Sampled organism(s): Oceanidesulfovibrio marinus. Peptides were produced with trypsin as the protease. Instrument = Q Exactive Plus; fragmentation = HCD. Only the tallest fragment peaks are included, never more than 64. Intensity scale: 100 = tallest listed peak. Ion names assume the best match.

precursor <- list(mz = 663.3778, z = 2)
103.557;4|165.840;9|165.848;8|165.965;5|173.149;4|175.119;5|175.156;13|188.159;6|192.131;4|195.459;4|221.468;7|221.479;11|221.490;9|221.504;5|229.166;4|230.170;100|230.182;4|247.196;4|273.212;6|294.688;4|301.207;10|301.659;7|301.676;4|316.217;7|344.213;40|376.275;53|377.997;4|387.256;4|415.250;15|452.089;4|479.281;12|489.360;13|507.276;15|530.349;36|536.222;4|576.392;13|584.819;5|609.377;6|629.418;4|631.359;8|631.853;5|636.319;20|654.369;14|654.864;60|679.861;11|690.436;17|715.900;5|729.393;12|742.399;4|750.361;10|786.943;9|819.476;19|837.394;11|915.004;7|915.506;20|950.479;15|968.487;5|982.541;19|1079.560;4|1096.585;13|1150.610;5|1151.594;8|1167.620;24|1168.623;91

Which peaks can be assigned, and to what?
376.275 is y1 +K(+229.16) | 489.360 is y2 +L | 576.392 is y3 +S | 690.436 is y4 +N | 819.476 is y5 +E | 982.541 is y6 +Y | 344.213 is b1 +(+229.16)-N | 507.276 is b2 +Y | 636.319 is b3 +E | 750.361 is b4 +N | 837.394 is b5 +S | 950.479 is b6 +L | 316.217 is a1 | 479.281 is a2 | 654.369 is precursor-18^2 | 654.864 is precursor-17^2 | 230.170 is whole tag

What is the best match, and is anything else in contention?
* (+229.16)-NYENSLK(+229.16)	almost certain, 99%

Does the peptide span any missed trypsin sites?
Zero missed sites.

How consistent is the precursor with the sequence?
The calculated m/z comes out at 663.3769, for an error of +1.3 ppm.

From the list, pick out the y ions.
y1, y2, y3, y4, y5 and y6.